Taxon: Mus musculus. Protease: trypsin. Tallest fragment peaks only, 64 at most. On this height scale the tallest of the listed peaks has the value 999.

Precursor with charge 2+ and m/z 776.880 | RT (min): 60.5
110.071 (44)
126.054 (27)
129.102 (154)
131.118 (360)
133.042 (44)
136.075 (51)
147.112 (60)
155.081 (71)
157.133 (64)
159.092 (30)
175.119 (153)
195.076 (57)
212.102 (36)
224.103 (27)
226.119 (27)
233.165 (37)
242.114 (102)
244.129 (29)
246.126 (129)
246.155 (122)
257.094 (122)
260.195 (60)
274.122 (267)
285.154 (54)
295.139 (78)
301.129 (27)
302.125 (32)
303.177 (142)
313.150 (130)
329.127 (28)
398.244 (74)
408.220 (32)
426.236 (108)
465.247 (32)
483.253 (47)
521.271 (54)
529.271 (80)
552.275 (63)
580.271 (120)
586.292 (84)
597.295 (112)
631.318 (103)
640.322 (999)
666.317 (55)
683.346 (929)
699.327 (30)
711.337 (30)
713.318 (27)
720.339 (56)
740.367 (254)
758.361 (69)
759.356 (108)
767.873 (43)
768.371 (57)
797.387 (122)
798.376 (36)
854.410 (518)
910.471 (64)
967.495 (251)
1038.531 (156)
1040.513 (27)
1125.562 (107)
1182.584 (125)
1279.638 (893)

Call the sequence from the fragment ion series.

Since the precursor at m/z 776.880 has charge 2+, its neutral mass is 1551.745 Da.

y ions: C-terminus first, starting mass water plus a proton (19.018):
y1 175.119: +156.101 = R
y2 303.177: +128.058 = Q
y4 529.271: +226.094 = a gap (could be E + P, in either order)
y5 586.292: +57.021 = G
y6 683.346: +97.054 = P
y7 797.387: +114.041 = N
y8 854.410: +57.023 = G
y9 967.495: +113.085 = L/I
y10 1038.531: +71.036 = A
y11 1125.562: +87.031 = S
y12 1182.584: +57.022 = G
y13 1279.638: +97.054 = P
What remains between the final y ion and the whole peptide (MH+)? 273.11 = a gap (could be C(+57.02) + L/I, or S + W, in either order)

What the steps support is <gap 273.11>PGSALGNPG<gap 226.094>QR; they leave the rest open. I and L are not distinguished.

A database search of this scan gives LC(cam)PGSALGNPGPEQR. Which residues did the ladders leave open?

The gap of 273.11 is LC(cam), calculated 273.115.
The gap of 226.094 is PE, calculated 226.095.
Its calculated mass is 1551.746 Da, and the precursor gives 1551.745.

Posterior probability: 99%
Identified fragments: Imm-C(cam) (133.042), PG internal (155.081), y1 (175.119), NP internal (212.102), PGS-H2O internal (224.103), PGS internal (242.114), a2 (246.126), b2 (274.122), LGN internal (285.154), y2 (303.177), PGSA internal (313.150), PGSAL internal (426.236), PGSALG internal (483.253), y4 (529.271), y5 (586.292), y13-H2O²⁺ (631.318), y13²⁺ (640.322), y6-NH3 (666.317), y6 (683.346), y14-H2O²⁺ (711.337), y14²⁺ (720.339), precursor-H2O²⁺ (767.873), precursor-NH3²⁺ (768.371), y7 (797.387), y8 (854.410), y9 (967.495), y10 (1038.531), y11 (1125.562), y12 (1182.584), y13 (1279.638)